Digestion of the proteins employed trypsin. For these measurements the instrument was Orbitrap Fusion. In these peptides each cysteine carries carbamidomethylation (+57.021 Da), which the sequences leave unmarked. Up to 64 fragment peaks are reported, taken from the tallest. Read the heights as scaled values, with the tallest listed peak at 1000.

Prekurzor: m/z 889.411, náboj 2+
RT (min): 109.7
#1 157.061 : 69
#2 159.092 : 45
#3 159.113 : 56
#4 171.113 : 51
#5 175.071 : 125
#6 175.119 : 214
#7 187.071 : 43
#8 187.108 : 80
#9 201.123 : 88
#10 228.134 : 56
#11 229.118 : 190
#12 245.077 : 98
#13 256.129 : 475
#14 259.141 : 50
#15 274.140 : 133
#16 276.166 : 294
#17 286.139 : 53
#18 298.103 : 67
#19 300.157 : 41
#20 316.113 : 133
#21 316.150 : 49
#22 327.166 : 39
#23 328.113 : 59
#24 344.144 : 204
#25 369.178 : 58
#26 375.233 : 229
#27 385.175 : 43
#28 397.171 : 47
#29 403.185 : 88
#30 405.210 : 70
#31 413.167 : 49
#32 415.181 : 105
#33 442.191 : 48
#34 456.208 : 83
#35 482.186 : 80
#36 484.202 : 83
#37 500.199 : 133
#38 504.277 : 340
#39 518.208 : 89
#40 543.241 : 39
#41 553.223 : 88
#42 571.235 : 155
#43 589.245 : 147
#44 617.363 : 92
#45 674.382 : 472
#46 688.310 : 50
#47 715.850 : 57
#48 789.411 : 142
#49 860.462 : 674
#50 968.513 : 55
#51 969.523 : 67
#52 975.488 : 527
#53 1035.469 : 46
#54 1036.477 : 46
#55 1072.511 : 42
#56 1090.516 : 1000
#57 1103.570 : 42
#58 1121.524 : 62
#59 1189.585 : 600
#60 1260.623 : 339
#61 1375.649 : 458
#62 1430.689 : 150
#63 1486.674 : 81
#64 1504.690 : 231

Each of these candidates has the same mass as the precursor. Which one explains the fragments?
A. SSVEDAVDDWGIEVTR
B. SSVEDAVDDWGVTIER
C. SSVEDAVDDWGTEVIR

SSVEDAVDDWGIEVTR, option A. Counting the matched b and y ions gives 19 for A, 16 for B and 16 for C.

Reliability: confident, 99%
What each peak is: 157.061 is b2-H2O, 159.092 is imm(W), 159.113 is internal-SV-CO, 171.113 is internal-AV, 175.071 is b2, 175.119 is y1, 187.071 is internal-DA, 187.108 is internal-SV, 201.123 is internal-VT, 229.118 is internal-VE, 245.077 is internal-ED, 256.129 is b3-H2O, 259.141 is y2-NH3, 274.140 is b3, 276.166 is y2, 286.139 is internal-DAV, 298.103 is internal-EDA-H2O, 300.157 is internal-GIE, 316.113 is internal-EDA, 316.150 is internal-SVE, 344.144 is internal-VED, 375.233 is y3, 385.175 is b4-H2O, 403.185 is b4, 415.181 is internal-VEDA, 500.199 is b5-H2O, 504.277 is y4, 518.208 is b5, 571.235 is b6-H2O, 589.245 is b6, 617.363 is y5, 674.382 is y6, 688.310 is b7, 860.462 is y7, 975.488 is y8, 1072.511 is y9-H2O, 1090.516 is y9, 1189.585 is y10, 1260.623 is y11, 1375.649 is y12, 1486.674 is y13-H2O, 1504.690 is y13
Looks chimeric with: AGISFGKDDMVIPDDKWGIVDETR (3+, m/z 888.77): 405.210 is y3, 789.411 is y7, 1121.524 is b11, 1430.689 is y12